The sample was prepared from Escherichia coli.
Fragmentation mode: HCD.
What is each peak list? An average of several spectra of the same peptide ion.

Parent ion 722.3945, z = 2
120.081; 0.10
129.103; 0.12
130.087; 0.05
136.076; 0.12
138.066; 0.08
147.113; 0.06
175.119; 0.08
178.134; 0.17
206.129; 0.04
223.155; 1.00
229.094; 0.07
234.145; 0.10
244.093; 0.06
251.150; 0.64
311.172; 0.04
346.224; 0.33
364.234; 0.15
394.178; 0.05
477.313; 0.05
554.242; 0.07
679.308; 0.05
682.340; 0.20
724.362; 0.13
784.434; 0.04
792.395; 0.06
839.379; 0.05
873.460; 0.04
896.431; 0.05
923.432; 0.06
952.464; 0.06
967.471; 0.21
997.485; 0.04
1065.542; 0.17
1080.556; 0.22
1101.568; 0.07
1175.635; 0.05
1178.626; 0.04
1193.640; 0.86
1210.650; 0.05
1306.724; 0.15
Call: HILIAVDLSPESK with a sodium ion in place of a proton (+21.982 Da); the site is not settled
Match confidence: high, 99%
Not ruled out: none found
From protein: Universal stress protein A (uspA, P0AED0) | Location: 5-17
Peak assignments: 129.103 = y1-H2O; 130.087 = y1-NH3; 147.113 = y1; 223.155 = a2; 234.145 = y2; 251.150 = b2; 346.224 = b3-H2O; 364.234 = b3; 682.340 = y6; 896.431 = y8; 967.471 = y9; 1080.556 = y10; 1175.635 = y11-H2O; 1193.640 = y11; 1210.650 = b11; 1306.724 = y12